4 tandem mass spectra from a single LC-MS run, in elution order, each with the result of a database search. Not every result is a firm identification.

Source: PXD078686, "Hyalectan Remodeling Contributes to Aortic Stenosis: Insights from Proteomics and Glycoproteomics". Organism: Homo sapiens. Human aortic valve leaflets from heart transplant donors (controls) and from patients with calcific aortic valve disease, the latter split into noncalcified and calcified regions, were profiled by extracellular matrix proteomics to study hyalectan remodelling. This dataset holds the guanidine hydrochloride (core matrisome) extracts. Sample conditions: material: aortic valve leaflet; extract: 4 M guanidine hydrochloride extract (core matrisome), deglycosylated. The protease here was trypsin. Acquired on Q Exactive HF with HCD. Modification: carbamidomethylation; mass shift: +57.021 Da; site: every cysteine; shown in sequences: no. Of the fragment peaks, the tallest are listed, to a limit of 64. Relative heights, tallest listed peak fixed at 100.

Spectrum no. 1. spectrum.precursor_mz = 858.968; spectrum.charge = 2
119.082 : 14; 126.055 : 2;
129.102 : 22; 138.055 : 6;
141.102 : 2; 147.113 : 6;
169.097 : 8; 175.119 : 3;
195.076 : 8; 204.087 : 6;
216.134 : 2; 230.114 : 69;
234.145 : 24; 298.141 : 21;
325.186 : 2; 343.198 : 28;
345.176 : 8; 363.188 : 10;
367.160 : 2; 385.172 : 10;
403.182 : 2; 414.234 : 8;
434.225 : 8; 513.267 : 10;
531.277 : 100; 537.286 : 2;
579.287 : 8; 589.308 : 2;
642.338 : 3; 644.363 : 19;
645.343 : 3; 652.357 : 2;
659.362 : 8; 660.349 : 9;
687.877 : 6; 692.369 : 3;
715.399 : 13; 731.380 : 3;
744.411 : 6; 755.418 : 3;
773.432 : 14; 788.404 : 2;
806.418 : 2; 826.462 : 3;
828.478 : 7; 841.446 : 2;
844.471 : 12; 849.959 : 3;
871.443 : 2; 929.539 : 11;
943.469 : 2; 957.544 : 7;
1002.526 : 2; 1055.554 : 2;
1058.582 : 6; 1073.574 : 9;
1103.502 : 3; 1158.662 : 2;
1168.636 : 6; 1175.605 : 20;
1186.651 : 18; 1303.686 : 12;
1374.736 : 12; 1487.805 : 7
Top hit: TQLAKN(deam)ETLALPAESK selected as M+2
Match confidence: 85%
Also possible: TQLAKNETLALPAESK selected as M+3 5%
A deamidated peptide is hard to tell from a heavier isotope of the unmodified one.
Fragment annotation for the leading candidate: y5 531.277 | b2 230.114 | b3 343.198 | y2 234.145 | y1-H2O 129.102 | internal PAE 298.141 | y6 644.363 | y7 715.399 | y9 929.539 | y3 363.188 | y5-H2O 513.267 | internal PAES 385.172 | b4 414.234 | internal PA 169.097 | y3-H2O 345.176 | y4 434.225 | y8 828.478 | y10 1058.582 | y1 147.113 | internal PA-CO 141.102 | b3-H2O 325.186 | y2-H2O 216.134

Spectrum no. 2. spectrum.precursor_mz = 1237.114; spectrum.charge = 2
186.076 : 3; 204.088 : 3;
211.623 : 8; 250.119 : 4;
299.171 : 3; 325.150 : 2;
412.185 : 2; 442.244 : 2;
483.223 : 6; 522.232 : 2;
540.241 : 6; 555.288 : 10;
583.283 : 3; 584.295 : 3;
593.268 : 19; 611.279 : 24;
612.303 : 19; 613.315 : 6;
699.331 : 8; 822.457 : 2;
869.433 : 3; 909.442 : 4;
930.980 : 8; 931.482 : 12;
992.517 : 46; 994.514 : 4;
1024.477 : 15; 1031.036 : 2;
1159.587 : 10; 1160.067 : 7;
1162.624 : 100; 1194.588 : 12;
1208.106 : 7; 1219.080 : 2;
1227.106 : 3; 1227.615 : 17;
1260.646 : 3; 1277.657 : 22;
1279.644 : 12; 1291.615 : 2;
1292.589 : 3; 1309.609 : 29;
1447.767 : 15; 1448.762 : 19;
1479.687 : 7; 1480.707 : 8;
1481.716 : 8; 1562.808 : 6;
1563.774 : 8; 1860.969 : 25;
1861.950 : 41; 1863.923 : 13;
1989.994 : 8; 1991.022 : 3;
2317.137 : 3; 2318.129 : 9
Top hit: unidentified

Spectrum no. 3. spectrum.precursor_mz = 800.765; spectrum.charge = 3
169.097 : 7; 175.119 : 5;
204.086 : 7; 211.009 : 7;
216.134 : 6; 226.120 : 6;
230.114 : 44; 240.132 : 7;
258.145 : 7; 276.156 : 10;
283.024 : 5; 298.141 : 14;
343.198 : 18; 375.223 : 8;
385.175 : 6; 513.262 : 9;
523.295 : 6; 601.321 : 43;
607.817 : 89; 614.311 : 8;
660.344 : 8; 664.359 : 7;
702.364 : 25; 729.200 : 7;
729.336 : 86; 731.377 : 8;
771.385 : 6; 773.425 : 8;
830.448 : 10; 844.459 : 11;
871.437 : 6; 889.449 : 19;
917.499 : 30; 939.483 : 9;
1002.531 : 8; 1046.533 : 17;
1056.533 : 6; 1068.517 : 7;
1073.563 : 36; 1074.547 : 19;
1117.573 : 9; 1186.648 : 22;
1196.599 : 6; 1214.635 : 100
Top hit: TQLAKN(deam)ETLALPAESKTPEVEK selected as M+2
Match confidence: 70%
Also possible: TQLAKNETLALPAESKTPEVEK selected as M+3 15%
A deamidated peptide is hard to tell from a heavier isotope of the unmodified one.
Fragment annotation for the leading candidate: y11 1214.635 | y11^2+ 607.817 | b2 230.114 | y5 601.321 | y8 917.499 | y6 702.364 | b3 343.198 | y9 1046.533 | internal PAE 298.141 | y2 276.156 | y10 1117.573 | internal PAESKT 614.311 | y3 375.223 | y12^2+ 664.359 | y2-H2O 258.145 | internal PA 169.097 | internal SK 216.134

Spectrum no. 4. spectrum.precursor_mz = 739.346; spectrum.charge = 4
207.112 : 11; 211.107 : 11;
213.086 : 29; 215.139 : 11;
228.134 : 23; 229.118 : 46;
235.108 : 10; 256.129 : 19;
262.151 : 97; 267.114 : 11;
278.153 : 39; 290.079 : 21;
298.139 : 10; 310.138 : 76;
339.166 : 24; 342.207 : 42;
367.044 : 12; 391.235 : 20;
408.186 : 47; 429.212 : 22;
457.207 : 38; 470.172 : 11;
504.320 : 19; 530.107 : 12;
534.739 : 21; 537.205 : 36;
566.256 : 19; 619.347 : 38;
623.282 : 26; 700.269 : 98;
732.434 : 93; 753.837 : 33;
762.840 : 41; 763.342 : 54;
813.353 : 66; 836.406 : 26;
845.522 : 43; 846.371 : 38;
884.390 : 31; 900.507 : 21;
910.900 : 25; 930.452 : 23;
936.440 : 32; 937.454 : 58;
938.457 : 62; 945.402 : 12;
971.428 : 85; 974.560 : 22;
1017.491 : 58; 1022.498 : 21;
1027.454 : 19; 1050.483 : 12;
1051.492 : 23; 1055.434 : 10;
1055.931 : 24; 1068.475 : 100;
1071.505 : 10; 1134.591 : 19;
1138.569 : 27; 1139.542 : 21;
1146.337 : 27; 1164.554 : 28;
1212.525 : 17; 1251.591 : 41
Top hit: GPEGPQGPP(ox)GHQGPP(ox)GPDECEILDIIMK
Match confidence: 30%
Fragment annotation: y6 732.434 | y7 845.522 | y2 278.153 | y5 619.347 | b18^2+ 846.371 | b7 623.282 | b19^2+ 910.900 | b21^2+ iso1 1055.931 | y8 974.560 | y3 391.235 | y4 504.320 | a3 256.129 | y9 1134.591 | b11 1027.454 | b6 566.256 | b13 1212.525 | b21^2+ 1055.434